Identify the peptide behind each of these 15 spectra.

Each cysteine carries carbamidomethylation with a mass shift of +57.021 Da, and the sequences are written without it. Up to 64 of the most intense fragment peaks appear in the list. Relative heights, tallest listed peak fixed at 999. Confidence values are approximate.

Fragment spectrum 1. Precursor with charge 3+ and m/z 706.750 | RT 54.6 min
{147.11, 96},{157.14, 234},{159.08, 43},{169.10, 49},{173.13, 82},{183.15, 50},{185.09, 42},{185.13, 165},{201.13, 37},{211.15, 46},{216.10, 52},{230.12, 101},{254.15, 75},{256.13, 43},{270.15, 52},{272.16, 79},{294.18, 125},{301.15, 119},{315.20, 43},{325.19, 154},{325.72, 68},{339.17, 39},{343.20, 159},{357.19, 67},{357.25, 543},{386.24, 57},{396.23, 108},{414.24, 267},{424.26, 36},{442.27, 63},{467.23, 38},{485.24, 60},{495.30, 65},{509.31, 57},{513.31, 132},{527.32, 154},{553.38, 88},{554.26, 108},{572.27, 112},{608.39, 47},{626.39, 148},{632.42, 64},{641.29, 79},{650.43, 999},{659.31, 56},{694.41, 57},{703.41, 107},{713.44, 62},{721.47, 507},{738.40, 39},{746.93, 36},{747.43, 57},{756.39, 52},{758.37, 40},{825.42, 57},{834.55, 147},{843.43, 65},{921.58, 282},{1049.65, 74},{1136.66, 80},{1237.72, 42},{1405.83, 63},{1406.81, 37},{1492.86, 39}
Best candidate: AISAALVSPATSQSIAPPVPLK, probability 99%
Chemical formula: C96H164N24O29
Organism: Homo sapiens
Annotation: 147.11 y1; 157.14 a2; 159.08 internal-SA; 169.10 internal-PA; 173.13 internal-IS-CO; 183.15 internal-PL-CO; 185.09 internal-SP; 185.13 b2; 201.13 internal-IS; 211.15 internal-PL; 216.10 internal-SQ; 230.12 internal-SAA; 254.15 b3-H2O; 256.13 internal-SPA; 270.15 internal-PAT; 272.16 b3; 294.18 internal-PPV; 315.20 a4; 325.19 b4-H2O; 325.72 y6++; 343.20 b4; 357.25 y3; 386.24 a5; 396.23 b5-H2O; 414.24 b5; 485.24 internal-PATSQ; 509.31 b6-H2O; 527.32 b6; 553.38 y5; 572.27 internal-PATSQS; 608.39 b7-H2O; 626.39 b7; 650.43 y6; 694.41 y14-H2O++; 703.41 y14++; 721.47 y7; 746.93 y15++; 834.55 y8; 921.58 y9; 1049.65 y10; 1237.72 y12; 1405.83 y14; 1492.86 y15

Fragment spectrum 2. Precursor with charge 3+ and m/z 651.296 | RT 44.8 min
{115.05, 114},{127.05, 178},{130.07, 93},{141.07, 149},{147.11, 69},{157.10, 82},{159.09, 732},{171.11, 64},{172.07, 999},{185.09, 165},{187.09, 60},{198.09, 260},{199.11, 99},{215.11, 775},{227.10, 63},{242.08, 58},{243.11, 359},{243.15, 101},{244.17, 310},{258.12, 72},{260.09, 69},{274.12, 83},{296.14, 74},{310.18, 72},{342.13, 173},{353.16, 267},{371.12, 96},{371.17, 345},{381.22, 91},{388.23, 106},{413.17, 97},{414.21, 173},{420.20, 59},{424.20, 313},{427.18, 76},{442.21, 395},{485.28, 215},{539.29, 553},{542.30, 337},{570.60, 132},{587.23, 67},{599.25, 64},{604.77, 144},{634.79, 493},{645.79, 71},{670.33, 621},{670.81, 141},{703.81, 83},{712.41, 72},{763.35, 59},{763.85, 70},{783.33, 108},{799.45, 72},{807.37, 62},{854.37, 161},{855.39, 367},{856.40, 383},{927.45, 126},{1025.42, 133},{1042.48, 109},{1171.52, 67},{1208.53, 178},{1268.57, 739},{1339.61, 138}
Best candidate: GGGAPSWAPEDAWMGTHPK, probability 99%
Chemical formula: C87H122N24O26S
Organism: Homo sapiens
Annotation: 115.05 b2; 147.11 y1; 157.10 internal-PS-CO; 159.09 W immonium; 172.07 b3; 185.09 internal-PS; 199.11 internal-PE-CO; 215.11 a4; 227.10 internal-PE; 243.11 b4; 244.17 y2; 258.12 internal-WA; 274.12 internal-SW; 296.14 internal-GTH; 342.13 internal-PED; 353.16 internal-PSW-H2O; 371.17 internal-PSW; 381.22 y3; 413.17 internal-APED; 420.20 y7-NH3++; 427.18 internal-MGTH; 442.21 internal-APSW; 539.29 y5; 599.25 internal-PEDAW; 634.79 y11++; 670.33 y6; 763.35 y13++; 763.85 y13++ M+1; 855.39 y15++; 927.45 y8; 1042.48 y9; 1171.52 y10; 1268.57 y11; 1339.61 y12

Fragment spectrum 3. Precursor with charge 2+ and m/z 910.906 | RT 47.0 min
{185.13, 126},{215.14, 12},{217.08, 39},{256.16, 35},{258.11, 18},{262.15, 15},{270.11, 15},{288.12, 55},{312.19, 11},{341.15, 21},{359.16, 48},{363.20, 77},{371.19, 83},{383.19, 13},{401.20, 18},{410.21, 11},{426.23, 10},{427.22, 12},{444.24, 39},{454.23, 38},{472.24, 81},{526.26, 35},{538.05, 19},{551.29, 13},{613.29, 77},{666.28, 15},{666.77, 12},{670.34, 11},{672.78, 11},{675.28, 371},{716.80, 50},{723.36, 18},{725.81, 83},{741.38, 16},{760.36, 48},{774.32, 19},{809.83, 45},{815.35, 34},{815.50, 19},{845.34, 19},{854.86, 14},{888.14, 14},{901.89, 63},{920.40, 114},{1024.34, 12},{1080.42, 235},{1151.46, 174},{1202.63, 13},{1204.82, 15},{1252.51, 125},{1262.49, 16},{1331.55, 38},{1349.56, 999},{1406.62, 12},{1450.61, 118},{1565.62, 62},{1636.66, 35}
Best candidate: LAADTPTACCFSYTSR, probability 99%
Chemical formula: C76H117N21O27S2
Annotation: 185.13 b2; 217.08 internal-DT; 256.16 b3; 258.11 internal-AAD; 262.15 y2; 270.11 internal-ADT-H2O; 288.12 internal-ADT; 359.16 internal-AADT; 363.20 y3; 371.19 b4; 444.24 a5; 454.23 b5-H2O; 472.24 b5; 526.26 y4; 551.29 b6-H2O; 613.29 y5; 666.28 y11-H2O++; 666.77 y11-NH3++; 670.34 b7; 675.28 y11++; 716.80 y12-H2O++; 723.36 b8-H2O; 725.81 y12++; 741.38 b8; 760.36 y6; 774.32 y13-H2O++; 809.83 y14-H2O++; 845.34 y15-H2O++; 901.89 prec-H2O++; 920.40 y7; 1080.42 y8; 1151.46 y9; 1252.51 y10; 1331.55 y11-H2O; 1349.56 y11; 1450.61 y12; 1565.62 y13; 1636.66 y14

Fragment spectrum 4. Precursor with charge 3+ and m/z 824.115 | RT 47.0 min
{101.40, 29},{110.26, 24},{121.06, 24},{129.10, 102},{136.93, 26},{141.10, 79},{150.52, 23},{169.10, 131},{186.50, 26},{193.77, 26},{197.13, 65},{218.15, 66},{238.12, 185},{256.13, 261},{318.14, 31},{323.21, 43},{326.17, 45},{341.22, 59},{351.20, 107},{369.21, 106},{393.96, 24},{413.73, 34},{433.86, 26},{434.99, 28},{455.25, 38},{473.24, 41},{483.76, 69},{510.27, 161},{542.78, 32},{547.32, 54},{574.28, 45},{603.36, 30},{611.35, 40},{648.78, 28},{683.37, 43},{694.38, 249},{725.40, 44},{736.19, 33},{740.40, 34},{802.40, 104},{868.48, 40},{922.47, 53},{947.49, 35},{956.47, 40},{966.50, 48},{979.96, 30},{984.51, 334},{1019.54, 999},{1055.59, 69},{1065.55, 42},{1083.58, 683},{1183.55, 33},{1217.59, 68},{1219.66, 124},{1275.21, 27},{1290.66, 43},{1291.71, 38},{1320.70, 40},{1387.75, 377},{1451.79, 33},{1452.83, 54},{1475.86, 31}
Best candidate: KASGPGLNTTGVPASLPVEFTIDAK, probability 90%
Chemical formula: C110H180N28O36
Organism: Homo sapiens
Annotation: 129.10 y1-H2O; 141.10 internal-PA-CO; 169.10 internal-PA; 197.13 internal-VP; 218.15 y2; 238.12 internal-PAS-H2O; 256.13 internal-PAS; 326.17 internal-PVE; 369.21 internal-PASL; 413.73 b9++; 455.25 b10-H2O++; 473.24 internal-PVEF; 483.76 b11-H2O++; 510.27 y9++; 611.35 b7; 694.38 y6; 725.40 b8; 966.50 b11-H2O; 984.51 b11; 1019.54 y9; 1083.58 b12; 1219.66 y11; 1320.70 b15-H2O; 1387.75 y13; 1451.79 b16

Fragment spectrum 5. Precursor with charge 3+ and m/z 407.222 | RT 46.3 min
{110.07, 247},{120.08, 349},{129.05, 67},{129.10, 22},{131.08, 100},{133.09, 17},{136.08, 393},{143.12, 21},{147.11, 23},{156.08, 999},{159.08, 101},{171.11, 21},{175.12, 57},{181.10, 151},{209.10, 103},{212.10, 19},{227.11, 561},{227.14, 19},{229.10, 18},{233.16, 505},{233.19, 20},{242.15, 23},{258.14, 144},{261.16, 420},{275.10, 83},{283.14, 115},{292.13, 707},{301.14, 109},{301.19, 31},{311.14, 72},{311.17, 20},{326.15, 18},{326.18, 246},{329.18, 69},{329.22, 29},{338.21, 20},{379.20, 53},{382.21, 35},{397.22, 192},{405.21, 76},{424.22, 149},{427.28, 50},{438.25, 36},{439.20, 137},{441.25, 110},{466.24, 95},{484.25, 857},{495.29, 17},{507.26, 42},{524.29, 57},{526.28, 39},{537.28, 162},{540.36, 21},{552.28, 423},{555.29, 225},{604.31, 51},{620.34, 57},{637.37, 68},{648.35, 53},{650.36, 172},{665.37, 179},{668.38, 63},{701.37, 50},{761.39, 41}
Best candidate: LFYQIASAVAH, probability 99%
Chemical formula: C58H86N14O15
Organism: Homo sapiens
Annotation: 110.07 H immonium; 120.08 F immonium; 131.08 internal-AS-CO; 136.08 Y immonium; 143.12 internal-AV-CO; 156.08 y1; 159.08 internal-AS; 171.11 internal-AV; 209.10 y2-H2O; 227.11 y2; 233.16 a2; 242.15 internal-QI; 258.14 internal-SAV; 261.16 b2; 283.14 internal-FY-CO; 292.13 internal-YQ; 311.14 internal-FY; 326.18 y3; 329.18 internal-ASAV; 397.22 y4; 405.21 internal-YQI; 424.22 b3; 439.20 internal-FYQ; 466.24 y5-H2O; 484.25 y5; 524.29 a4; 537.28 y6-H2O; 552.28 b4; 555.29 y6; 637.37 a5; 648.35 b5-NH3; 650.36 y7-H2O; 665.37 b5; 668.38 y7

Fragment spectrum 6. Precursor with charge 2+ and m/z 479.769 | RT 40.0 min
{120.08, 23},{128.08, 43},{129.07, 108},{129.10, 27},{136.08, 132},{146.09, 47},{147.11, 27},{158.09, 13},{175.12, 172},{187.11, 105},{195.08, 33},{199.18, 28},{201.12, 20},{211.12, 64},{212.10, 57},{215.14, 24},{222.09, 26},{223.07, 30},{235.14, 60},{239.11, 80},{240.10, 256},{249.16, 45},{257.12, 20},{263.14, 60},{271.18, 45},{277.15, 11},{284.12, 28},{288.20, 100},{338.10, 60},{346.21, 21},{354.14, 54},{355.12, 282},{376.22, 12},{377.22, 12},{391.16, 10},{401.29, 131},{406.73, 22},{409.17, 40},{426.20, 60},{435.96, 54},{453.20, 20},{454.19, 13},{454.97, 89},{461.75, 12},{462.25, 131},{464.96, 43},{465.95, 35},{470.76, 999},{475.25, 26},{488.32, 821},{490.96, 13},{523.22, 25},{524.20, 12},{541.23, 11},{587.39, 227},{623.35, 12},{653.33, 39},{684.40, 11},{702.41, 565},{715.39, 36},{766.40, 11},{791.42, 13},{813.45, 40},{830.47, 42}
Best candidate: QQDVSLLR, probability 99%
Chemical formula: C40H71N13O14
Organism: Homo sapiens
Annotation: 158.09 y1-NH3; 175.12 y1; 187.11 internal-VS; 201.12 internal-SL; 239.11 b2-H2O; 240.10 b2-NH3; 257.12 b2; 271.18 y2-NH3; 288.20 y2; 354.14 b3-H2O; 355.12 b3-NH3; 401.29 y3; 406.73 y7-H2O++; 453.20 b4-H2O; 470.76 prec-H2O++; 488.32 y4; 541.23 b5-NH3; 587.39 y5; 653.33 b6-H2O; 684.40 y6-H2O; 702.41 y6; 766.40 b7-H2O; 813.45 y7-NH3; 830.47 y7

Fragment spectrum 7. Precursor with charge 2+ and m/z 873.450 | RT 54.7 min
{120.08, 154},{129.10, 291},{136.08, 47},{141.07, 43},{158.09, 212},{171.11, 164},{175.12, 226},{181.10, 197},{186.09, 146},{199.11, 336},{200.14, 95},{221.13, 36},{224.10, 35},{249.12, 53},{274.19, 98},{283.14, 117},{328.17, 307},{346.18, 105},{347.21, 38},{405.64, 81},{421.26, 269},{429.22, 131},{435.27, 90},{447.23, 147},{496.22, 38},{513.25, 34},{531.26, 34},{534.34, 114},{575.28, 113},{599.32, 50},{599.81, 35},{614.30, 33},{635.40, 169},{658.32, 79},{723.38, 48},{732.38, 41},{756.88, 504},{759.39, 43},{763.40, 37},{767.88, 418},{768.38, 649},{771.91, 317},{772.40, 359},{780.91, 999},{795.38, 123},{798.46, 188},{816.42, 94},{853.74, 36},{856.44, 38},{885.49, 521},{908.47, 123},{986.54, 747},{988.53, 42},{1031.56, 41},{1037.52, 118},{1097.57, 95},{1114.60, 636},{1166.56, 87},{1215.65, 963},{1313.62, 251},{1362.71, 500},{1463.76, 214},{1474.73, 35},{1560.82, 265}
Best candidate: NAPTFTQTSYTLFVR, probability 99%
Chemical formula: C80H120N20O24
Annotation: 120.08 F immonium; 136.08 Y immonium; 158.09 a2; 171.11 internal-PT-CO; 175.12 y1; 181.10 internal-PT-H2O; 186.09 b2; 199.11 internal-PT; 221.13 internal-TF-CO; 249.12 internal-TF; 274.19 y2; 283.14 b3; 328.17 internal-PTF-H2O; 346.18 internal-PTF; 421.26 y3; 447.23 internal-PTFT; 513.25 b5-H2O; 531.26 b5; 534.34 y4; 575.28 internal-PTFTQ; 599.32 y10-H2O++; 599.81 y10-NH3++; 614.30 b6-H2O; 635.40 y5; 723.38 y12-H2O++; 732.38 y12++; 771.91 y13-H2O++; 772.40 y13-NH3++; 780.91 y13++; 798.46 y6; 816.42 y14++; 885.49 y7; 986.54 y8; 1097.57 y9-NH3; 1114.60 y9; 1215.65 y10; 1362.71 y11; 1463.76 y12; 1560.82 y13

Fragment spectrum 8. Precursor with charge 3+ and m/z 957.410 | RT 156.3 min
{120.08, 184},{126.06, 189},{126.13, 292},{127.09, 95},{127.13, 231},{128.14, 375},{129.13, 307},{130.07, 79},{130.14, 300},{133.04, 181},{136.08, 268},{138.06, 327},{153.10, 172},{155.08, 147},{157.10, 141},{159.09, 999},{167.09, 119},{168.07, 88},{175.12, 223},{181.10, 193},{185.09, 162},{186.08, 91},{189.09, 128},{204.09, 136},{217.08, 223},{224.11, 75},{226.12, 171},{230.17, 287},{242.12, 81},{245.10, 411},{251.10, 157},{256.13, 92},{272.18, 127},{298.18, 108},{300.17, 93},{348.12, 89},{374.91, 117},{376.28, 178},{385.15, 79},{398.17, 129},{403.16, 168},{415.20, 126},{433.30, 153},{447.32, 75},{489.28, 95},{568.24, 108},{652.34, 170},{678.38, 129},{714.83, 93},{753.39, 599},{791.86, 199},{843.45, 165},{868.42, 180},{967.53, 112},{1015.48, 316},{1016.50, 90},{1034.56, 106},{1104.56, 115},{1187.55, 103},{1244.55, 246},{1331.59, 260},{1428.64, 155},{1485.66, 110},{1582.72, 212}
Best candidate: SEWLDYSYPM(ox)PGPSGGDFDTYSNIR, probability 99%
Chemical formula: C128H176N30O44S
Organism: Homo sapiens
Annotation: 120.08 F immonium; 127.09 internal-PG-CO; 136.08 Y immonium; 155.08 internal-PG; 157.10 internal-PS-CO; 159.09 W immonium; 175.12 y1; 185.09 internal-PS; 189.09 a2; 217.08 b2; 224.11 internal-GPS-H2O; 242.12 internal-GPS; 245.10 internal-PM(ox); 251.10 internal-YS; 272.18 internal-WL-CO; 300.17 internal-WL; 385.15 b3-H2O; 403.16 b3; 489.28 y4; 652.34 y5; 714.83 y13++; 753.39 y6; 791.86 y15++; 868.42 y7; 1015.48 y8; 1187.55 y10; 1244.55 y11; 1331.59 y12; 1428.64 y13; 1485.66 y14; 1582.72 y15

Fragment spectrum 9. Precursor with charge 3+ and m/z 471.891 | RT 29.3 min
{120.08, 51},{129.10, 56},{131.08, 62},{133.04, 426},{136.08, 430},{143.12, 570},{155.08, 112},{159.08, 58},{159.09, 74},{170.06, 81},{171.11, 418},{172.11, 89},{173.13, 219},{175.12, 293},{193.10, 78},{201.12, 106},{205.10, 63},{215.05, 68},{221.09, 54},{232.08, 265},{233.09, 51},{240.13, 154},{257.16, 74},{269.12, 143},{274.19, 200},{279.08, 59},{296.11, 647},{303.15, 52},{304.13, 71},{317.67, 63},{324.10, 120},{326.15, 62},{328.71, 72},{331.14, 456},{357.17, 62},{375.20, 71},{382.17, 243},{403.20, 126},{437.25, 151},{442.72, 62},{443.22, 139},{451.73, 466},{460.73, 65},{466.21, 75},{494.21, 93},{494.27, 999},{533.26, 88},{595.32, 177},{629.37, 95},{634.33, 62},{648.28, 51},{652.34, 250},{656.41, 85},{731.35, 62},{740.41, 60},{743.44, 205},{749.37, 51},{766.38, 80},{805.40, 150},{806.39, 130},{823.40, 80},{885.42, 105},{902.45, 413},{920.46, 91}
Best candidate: VACYPGNGTGYVR, probability 99%
Chemical formula: C61H92N18O19S
Annotation: 131.08 internal-GT-CO; 133.04 C(cam) immonium; 136.08 Y immonium; 143.12 a2; 155.08 internal-PG; 159.08 internal-GT; 171.11 b2; 175.12 y1; 193.10 internal-GY-CO; 221.09 internal-GY; 232.08 internal-AC; 257.16 y2-NH3; 269.12 internal-PGN; 274.19 y2; 296.11 internal-CY-CO; 303.15 a3; 317.67 y6-H2O++; 324.10 internal-CY; 326.15 internal-PGNG; 331.14 b3; 403.20 y8-H2O++; 437.25 y3; 451.73 y9-H2O++; 460.73 y9++; 466.21 prec-NH3+++; 494.21 b4; 494.27 y4; 533.26 y10-H2O++; 595.32 y5; 634.33 y6-H2O; 648.28 b6; 652.34 y6; 766.38 y7; 805.40 y8-H2O; 823.40 y8; 902.45 y9-H2O; 920.46 y9

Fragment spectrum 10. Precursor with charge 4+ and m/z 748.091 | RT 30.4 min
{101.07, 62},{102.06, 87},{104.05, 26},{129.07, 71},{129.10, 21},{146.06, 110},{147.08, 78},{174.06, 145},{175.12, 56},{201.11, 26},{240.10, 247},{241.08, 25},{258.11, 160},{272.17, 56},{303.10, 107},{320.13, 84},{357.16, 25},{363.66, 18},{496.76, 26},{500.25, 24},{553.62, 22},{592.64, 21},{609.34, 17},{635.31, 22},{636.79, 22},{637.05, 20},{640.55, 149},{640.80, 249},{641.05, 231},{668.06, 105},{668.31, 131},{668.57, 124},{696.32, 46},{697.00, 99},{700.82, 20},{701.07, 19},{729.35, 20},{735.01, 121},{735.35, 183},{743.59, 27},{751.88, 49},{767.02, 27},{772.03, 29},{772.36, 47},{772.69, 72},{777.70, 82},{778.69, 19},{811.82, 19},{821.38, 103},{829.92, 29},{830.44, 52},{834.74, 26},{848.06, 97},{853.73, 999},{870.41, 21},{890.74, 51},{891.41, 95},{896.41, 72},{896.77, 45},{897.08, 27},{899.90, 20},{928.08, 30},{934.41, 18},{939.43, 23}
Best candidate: (ac)-MEQPMQNGEEDRPLGGGEGHQPAGNRR, probability 90%
Chemical formula: C119H189N43O44S2
Organism: Homo sapiens
Annotation: 101.07 Q immonium; 102.06 E immonium; 104.05 M immonium; 129.07 internal-AG; 146.06 a1; 174.06 b1; 175.12 y1; 240.10 internal-EQ-H2O; 258.11 internal-EQ; 303.10 b2; 357.16 internal-QPM; 496.76 y9++; 553.62 y16+++; 640.55 y24++++; 640.80 y24++++ M+1; 641.05 y24++++ M+2; 697.00 y20+++; 735.01 y21+++; 735.35 y21+++ M+1; 743.59 prec-H2O++++; 751.88 y15++; 777.70 y22+++; 821.38 y23+++; 829.92 y16++; 853.73 y24+++; 896.41 y25+++; 939.43 y26+++

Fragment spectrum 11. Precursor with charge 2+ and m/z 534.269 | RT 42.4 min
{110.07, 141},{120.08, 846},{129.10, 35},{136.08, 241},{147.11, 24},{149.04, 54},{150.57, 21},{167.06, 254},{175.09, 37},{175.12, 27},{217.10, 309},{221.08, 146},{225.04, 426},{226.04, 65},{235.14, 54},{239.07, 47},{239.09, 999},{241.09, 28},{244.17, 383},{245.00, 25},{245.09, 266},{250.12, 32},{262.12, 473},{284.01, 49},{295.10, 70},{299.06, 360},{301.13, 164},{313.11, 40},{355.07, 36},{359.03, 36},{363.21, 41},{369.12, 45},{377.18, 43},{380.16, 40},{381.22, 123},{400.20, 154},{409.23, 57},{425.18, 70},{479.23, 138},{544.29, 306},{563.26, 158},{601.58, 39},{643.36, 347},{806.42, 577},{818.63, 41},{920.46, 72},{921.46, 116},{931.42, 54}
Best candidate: FNYVYHPK, probability 99%
Chemical formula: C53H70N12O12
Organism: Homo sapiens
Annotation: 110.07 H immonium; 120.08 F immonium; 129.10 y1-H2O; 136.08 Y immonium; 147.11 y1; 244.17 y2; 245.09 b2-NH3; 262.12 b2; 301.13 internal-YH; 363.21 y3-H2O; 377.18 internal-NYV; 381.22 y3; 400.20 internal-VYH; 425.18 b3; 544.29 y4; 563.26 internal-YVYH; 643.36 y5; 806.42 y6; 920.46 y7

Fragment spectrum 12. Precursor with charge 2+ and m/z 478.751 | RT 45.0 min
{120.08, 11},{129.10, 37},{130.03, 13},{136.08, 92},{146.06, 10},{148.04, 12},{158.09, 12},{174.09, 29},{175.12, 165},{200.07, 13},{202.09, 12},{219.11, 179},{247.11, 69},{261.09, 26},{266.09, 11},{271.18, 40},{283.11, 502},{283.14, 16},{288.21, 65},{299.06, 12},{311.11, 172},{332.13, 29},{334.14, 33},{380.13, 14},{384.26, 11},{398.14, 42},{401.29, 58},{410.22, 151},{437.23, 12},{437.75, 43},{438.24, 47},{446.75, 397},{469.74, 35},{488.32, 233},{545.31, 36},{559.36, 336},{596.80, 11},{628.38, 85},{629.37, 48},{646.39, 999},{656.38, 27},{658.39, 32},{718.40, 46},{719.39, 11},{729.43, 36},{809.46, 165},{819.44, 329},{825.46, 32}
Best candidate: M(ox)YSASLLR, probability 99%
Chemical formula: C41H69N11O13S
Organism: Homo sapiens
Annotation: 136.08 Y immonium; 158.09 y1-NH3; 175.12 y1; 247.11 b2-CH4SO; 271.18 y2-NH3; 283.11 a2; 288.21 y2; 311.11 b2; 334.14 b3-CH4SO; 380.13 b3-H2O; 384.26 y3-NH3; 398.14 b3; 401.29 y3; 446.75 prec-CH4SO++; 469.74 prec-H2O++; 488.32 y4; 559.36 y5; 628.38 y6-H2O; 629.37 y6-NH3; 646.39 y6; 809.46 y7

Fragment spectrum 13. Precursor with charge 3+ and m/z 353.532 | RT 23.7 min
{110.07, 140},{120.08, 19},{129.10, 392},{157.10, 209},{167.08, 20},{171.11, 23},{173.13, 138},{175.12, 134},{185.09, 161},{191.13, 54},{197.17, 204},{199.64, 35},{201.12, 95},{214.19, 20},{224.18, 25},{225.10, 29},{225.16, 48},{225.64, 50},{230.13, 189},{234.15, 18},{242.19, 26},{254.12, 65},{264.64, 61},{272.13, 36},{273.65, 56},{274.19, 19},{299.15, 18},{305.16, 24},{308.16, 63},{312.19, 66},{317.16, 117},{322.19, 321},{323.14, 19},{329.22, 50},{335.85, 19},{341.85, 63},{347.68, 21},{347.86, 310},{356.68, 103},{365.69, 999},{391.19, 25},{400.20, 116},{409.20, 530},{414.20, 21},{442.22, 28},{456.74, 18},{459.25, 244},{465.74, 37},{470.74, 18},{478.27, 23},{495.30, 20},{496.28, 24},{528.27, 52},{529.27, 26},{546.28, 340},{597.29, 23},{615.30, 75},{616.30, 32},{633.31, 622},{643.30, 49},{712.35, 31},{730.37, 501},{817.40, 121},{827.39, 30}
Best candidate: KISPSSHFR, probability 99%
Chemical formula: C47H75N15O13
Organism: Homo sapiens
Annotation: 110.07 H immonium; 120.08 F immonium; 157.10 internal-SP-CO; 167.08 internal-SP-H2O; 173.13 internal-IS-CO; 175.12 y1; 185.09 internal-SP; 201.12 internal-IS; 214.19 a2; 224.18 b2-H2O; 225.10 internal-SH; 225.16 b2-NH3; 230.13 y3++; 242.19 b2; 254.12 internal-SPS-H2O; 264.64 y4-H2O++; 272.13 internal-SPS; 273.65 y4++; 305.16 y2-NH3; 308.16 y5-H2O++; 312.19 b3-NH3; 317.16 y5++; 322.19 y2; 329.22 b3; 347.86 prec-NH3+++; 356.68 y6-H2O++; 365.69 y6++; 400.20 y7-H2O++; 409.20 y7++; 442.22 y3-NH3; 456.74 y8-H2O++; 459.25 y3; 465.74 y8++; 495.30 b5-H2O; 496.28 b5-NH3; 528.27 y4-H2O; 546.28 y4; 615.30 y5-H2O; 633.31 y5; 712.35 y6-H2O; 730.37 y6; 817.40 y7

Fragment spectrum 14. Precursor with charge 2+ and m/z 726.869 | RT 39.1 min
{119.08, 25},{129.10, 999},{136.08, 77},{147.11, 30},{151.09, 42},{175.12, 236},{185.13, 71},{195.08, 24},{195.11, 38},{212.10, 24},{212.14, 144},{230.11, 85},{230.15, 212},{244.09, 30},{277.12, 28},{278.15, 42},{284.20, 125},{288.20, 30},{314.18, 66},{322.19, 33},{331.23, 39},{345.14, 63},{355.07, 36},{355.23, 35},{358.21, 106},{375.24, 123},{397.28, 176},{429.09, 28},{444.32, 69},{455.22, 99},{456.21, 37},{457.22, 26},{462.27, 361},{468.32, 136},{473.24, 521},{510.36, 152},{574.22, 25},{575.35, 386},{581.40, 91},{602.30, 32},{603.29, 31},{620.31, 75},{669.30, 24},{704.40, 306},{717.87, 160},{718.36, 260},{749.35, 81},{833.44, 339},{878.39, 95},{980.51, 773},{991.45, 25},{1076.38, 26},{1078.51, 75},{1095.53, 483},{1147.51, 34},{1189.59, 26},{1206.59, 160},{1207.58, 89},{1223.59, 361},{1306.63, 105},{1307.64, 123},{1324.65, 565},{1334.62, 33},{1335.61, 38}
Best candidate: KTQDFEELSSIR, probability 99%
Chemical formula: C62H101N17O23
Organism: Homo sapiens
Annotation: 175.12 y1; 212.10 internal-TQ-H2O; 212.14 b2-H2O; 230.11 internal-TQ; 230.15 b2; 244.09 internal-QD; 277.12 internal-FE; 288.20 y2; 345.14 internal-TQD; 358.21 b3; 375.24 y3; 455.22 b4-H2O; 456.21 b4-NH3; 462.27 y4; 473.24 b4; 575.35 y5; 602.30 b5-H2O; 603.29 y10-H2O++; 620.31 b5; 704.40 y6; 717.87 prec-H2O++; 718.36 prec-NH3++; 749.35 b6; 833.44 y7; 878.39 b7; 980.51 y8; 1078.51 b9; 1095.53 y9; 1223.59 y10; 1306.63 y11-H2O; 1307.64 y11-H2O M+1; 1324.65 y11

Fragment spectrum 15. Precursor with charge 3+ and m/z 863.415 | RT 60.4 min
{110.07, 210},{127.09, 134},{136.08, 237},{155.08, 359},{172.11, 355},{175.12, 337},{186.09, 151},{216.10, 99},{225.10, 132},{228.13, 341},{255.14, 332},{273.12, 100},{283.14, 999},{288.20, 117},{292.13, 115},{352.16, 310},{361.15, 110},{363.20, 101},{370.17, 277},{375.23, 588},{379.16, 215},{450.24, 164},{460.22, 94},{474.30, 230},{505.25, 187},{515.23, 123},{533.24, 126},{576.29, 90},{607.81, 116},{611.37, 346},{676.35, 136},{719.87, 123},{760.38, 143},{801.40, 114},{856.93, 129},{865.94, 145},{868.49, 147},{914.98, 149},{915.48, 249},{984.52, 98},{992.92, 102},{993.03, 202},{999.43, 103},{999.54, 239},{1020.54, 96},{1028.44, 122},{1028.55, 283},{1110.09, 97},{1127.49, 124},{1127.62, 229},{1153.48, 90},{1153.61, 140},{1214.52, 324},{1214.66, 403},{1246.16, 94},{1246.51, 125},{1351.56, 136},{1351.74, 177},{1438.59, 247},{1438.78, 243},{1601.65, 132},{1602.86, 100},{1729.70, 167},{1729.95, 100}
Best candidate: PGQSYAGVVQYSHSQMQEHVSLR, probability 90%
Chemical formula: C111H170N34O36S
Organism: Homo sapiens
Annotation: 110.07 H immonium; 127.09 a2; 136.08 Y immonium; 155.08 b2; 175.12 y1; 228.13 internal-AGV; 255.14 a3; 273.12 internal-GQS; 283.14 b3; 288.20 y2; 292.13 internal-YAG; 352.16 b4-H2O; 370.17 b4; 375.23 y3; 379.16 internal-QSY; 474.30 y4

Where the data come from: Taxonomy: Homo sapiens. Fragmentation: HCD.